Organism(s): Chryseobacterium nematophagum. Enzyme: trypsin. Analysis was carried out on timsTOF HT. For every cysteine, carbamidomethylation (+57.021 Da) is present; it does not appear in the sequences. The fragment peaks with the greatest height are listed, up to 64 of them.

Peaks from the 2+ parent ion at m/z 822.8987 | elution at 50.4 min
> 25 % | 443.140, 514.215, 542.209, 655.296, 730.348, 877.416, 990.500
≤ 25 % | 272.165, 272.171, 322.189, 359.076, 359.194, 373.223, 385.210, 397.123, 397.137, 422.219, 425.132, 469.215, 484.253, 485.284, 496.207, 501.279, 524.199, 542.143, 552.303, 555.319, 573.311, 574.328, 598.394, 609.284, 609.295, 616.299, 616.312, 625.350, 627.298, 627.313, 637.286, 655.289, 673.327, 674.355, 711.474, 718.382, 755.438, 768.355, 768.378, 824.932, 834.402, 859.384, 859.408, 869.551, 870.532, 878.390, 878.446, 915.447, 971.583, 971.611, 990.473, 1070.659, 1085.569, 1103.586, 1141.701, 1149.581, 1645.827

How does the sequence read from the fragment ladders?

Neutral mass 1643.783 Da (precursor m/z 822.8987, 2+).

y ladder (C-terminus first), start = water + proton (19.018):
y2 272.171: +253.153 = tentatively P + R, order unknown
y3 373.223: +101.052 = T
y4 501.279: +128.056 = Q
y5 616.299: +115.020 = D
y6 673.327: +57.028 = G
y7 730.348: +57.021 = G
y8 877.416: +147.068 = F
y9 990.500: +113.084 = L/I
y10 1103.586: +113.086 = L/I
Delta mass, final y ion to intact peptide (MH+): 541.20 = an open gap

b series from the N-terminal end, starting value H+ (1.007):
b ion 443.140: +442.133 = an open gap
b ion 542.209: +99.069 = V
b ion 655.296: +113.087 = L/I
b ion 768.378: +113.082 = L/I
b ion 915.447: +147.069 = F

Partial sequence: [442.133 Da]VLLFGGDQT[253.153 Da]. L stands for leucine or isoleucine, which have the same mass.

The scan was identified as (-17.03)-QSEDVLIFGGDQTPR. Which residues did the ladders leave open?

Gap 442.133 -> (-17.03)-QSED (442.134)
Gap 253.153 -> PR (253.154)
Peptide mass: 1643.779 Da (calculated).

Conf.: confident
Labelled peaks: [(877.416, "y8"), (542.209, "b5"), (730.348, "y7"), (443.140, "b4"), (990.500, "y9"), (655.296, "b6"), (514.215, "a5"), (1103.586, "y10"), (673.327, "y6"), (768.378, "b7"), (501.279, "y4"), (373.223, "y3"), (616.299, "y5"), (272.171, "y2"), (637.286, "b6-H2O"), (484.253, "y4-NH3"), (524.199, "b5-H2O"), (1085.569, "y10-H2O"), (915.447, "b8"), (859.408, "y8-H2O"), (425.132, "b4-H2O"), (627.298, "a6")]